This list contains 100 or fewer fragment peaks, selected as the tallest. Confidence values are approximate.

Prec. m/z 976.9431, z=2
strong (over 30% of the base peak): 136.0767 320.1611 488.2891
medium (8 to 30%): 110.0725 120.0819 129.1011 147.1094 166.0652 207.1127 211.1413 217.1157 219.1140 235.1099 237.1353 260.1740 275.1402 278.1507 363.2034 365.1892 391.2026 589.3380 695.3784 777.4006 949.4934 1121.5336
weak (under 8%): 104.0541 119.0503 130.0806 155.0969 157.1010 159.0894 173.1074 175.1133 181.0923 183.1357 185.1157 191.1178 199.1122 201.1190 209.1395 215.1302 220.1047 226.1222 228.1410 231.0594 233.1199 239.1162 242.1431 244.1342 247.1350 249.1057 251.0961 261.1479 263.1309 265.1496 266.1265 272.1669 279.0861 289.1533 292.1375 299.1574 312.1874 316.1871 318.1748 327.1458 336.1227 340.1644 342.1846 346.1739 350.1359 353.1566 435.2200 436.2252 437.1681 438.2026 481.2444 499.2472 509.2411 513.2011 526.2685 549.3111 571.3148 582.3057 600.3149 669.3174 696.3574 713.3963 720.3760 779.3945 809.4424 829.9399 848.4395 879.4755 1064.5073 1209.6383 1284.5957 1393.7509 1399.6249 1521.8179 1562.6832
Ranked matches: {"GVYAYDYGDTAGMTPLMK": "99%"}
PTMs: none
Formula: C87H129N19O28S2
Bond coverage: 13 of 17
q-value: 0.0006
Measured neutral mass: 1951.872 Da
Order not shown by the fragments: G1-Y3, P15-L16, M17-K18
Peak labels: 278.1507 y2; 488.2891 y4; 589.3380 y5; 720.3760 y6; 777.4006 y7; 848.4395 y8; 949.4934 y9; 1064.5073 y10; 1121.5336 y11; 1284.5957 y12; 1399.6249 y13; 1562.6832 y14; 320.1611 b3; 391.2026 b4; 129.1011 a2; 363.2034 a4; 207.1127 internal-YA-CO; 235.1099 internal-YA; 342.1846 internal-PLM; 350.1359 internal-AYD; 437.1681 internal-YGDT; 513.2011 internal-YAYD; 104.0541 immonium M; 136.0767 immonium Y

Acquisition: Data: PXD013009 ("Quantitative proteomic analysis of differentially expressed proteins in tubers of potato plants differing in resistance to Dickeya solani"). Species of origin: Solanum tuberosum. The study compares tuber proteomes of potato cultivars and diploid Solanum hybrid clones that are highly resistant or susceptible to the soft-rot bacterium Dickeya solani. Tubers were wounded and inoculated with bacteria, mock-inoculated with water, or left intact, and sampled 8 hours later for label-free proteomics. Recorded for this sample: material: tuber tissue. Digestion of the proteins employed trypsin. Measured on Q Exactive.